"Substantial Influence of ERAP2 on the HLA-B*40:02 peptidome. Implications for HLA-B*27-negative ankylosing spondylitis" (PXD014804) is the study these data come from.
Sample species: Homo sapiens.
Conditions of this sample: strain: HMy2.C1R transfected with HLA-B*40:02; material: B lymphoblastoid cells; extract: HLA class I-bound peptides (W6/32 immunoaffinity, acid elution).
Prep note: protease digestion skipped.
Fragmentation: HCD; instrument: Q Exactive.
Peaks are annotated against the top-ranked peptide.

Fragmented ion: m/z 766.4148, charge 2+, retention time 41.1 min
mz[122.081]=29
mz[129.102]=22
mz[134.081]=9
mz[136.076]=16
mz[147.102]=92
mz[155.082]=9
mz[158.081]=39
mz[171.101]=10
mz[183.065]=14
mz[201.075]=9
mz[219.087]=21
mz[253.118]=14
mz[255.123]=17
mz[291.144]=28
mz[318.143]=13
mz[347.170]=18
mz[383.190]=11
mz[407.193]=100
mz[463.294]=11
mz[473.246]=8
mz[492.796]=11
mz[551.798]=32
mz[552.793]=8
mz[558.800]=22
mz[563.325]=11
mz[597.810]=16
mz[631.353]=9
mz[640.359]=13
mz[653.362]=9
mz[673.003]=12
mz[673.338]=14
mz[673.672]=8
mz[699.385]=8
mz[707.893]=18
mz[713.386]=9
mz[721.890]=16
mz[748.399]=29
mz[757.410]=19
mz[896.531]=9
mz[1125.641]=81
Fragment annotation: {"253.118": "y_2+", "407.193": "y_4+", "896.531": "b_8+", "1125.641": "b_10+", "563.325": "b_10++", "640.359": "b_12++", "721.890": "b_13++", "383.190": "b_4-NH3+", "631.353": "b_12-H2O++", "757.410": "prec-H2O++", "318.143": "internal-PGY", "136.076": "immonium Y"}
Best candidate: EAAKVRIQTQPGYA
P(correct): 90%
Matched intensity: 37%
Backbone bonds with an ion: 4 of 13
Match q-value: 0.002
Organism: Homo sapiens